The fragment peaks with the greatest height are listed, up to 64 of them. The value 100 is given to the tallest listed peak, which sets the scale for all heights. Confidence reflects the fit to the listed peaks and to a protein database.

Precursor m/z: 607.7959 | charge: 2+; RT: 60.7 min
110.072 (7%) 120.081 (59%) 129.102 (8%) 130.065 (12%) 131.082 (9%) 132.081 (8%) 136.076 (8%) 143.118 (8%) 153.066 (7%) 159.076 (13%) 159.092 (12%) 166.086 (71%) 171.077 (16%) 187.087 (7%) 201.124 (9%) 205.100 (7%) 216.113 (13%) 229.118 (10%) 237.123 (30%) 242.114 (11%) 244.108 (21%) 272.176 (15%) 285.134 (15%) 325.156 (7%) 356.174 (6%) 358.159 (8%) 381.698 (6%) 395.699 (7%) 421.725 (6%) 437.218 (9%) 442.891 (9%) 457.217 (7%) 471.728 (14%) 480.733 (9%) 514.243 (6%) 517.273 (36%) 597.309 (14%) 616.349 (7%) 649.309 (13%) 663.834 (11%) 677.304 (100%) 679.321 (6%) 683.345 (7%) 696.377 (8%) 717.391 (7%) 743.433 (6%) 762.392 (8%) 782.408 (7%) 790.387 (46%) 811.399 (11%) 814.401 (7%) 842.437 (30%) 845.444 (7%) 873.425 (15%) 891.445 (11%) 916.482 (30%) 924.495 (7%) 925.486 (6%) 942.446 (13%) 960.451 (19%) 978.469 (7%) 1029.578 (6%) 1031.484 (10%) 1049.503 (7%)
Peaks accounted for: 677.304 -> b_6; 166.086 -> y_1; 120.081 -> imm(F); 790.387 -> b_7; 237.123 -> y_2; 960.451 -> b_9-H2O; 873.425 -> b_8-H2O; 285.134 -> b_2; 159.076 -> internal TG; 649.309 -> a_6; 891.445 -> b_8; 1031.484 -> b_10-H2O; 437.218 -> b_8-H2O++; 131.082 -> internal TG-CO; 480.733 -> b_9-H2O++; 136.076 -> imm(Y); 762.392 -> a_7; 978.469 -> b_9; 110.072 -> imm(H); 395.699 -> b_7++; 683.345 -> y_6-H2O; 457.217 -> b_4; 1049.503 -> b_10; 356.174 -> b_3; 514.243 -> b_5
Peptide: FHATGYITSAF
Assignment confidence: near certain
Modifications: none
Elemental formula: C58H79N13O16
Calculated monoisotopic mass: 1213.5768 Da
Error: +0.4 ppm
Explained intensity: 54%
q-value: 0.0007
Neutral mass: 1213.577 Da
Specificity: one end was not made by the enzyme
Residues the ladder does not order: F1-H2

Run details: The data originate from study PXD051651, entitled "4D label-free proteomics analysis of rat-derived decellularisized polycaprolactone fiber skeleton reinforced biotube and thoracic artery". Organism(s): Rattus norvegicus. Enzyme used for proteolysis: trypsin. The fragmentation method was HCD, and the measurements were made on Orbitrap Fusion.